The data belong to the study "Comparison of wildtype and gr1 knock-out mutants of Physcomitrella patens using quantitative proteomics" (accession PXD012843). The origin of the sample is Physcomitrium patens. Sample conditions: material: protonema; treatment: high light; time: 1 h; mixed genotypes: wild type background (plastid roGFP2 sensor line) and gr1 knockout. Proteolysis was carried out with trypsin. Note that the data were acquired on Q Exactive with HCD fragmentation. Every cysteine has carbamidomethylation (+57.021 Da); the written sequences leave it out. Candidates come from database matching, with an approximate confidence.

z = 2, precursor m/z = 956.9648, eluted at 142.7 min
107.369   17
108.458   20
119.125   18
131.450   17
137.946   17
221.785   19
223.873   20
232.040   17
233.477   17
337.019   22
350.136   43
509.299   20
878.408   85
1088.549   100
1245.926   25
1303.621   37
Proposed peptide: YDAFLSGAPIPETSTESK
Probability: 60%
Other candidates: -
Identified fragments:
ion	m/z
y(8)	878.408
y(10)	1088.549
y(13)	1303.621
b(3)	350.136